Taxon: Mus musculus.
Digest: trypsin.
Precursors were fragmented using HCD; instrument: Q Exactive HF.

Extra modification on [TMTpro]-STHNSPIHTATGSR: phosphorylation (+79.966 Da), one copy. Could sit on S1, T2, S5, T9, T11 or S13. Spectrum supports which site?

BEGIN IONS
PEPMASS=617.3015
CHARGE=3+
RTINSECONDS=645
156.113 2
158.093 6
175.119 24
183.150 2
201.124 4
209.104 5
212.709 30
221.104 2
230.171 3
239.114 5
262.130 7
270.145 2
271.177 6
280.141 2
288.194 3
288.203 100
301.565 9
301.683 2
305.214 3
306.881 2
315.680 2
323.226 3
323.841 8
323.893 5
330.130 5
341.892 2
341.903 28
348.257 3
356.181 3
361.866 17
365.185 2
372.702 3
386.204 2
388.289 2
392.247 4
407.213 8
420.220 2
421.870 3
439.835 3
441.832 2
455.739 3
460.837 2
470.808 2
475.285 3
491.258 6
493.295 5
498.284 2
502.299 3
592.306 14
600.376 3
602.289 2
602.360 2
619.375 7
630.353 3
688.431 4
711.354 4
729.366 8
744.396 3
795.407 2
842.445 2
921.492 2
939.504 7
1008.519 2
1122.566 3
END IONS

Placement on S5 fits b2 at 493.295, b3 at 630.353 and b4 at 744.396; placement on T2 does not. Ion(s) b1 at 392.247, b2 at 493.295 and b3 at 630.353: match for S5, no match for S1. y6 at 592.306, y7 at 729.366 and y9 at 939.504 will fit S5 but will not fit T9. The site is S5: [TMTpro]-STHNS[Phospho]PIHTATGSR.

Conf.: 99%
Peak assignments:
  175.12 y1
  420.22 y4
  491.26 y5
  592.31 y6
  729.37 y7
  365.19 y7 2+
  842.45 y8
  939.50 y9
  392.25 b1
  493.30 b2
  630.35 b3
  315.68 b3 2+
  744.40 b4
  372.70 b4 2+
  158.09 y1-NH3
  711.35 y7-H2O
  356.18 y7-H2O 2+
  921.49 y9-H2O
  1008.52 y10-H3PO4
  1122.57 y11-H3PO4
  475.29 b2-H2O
  407.21 b5-H3PO4 2+
  455.74 b6-H3PO4 2+
  602.36 a3
  305.21 intact tag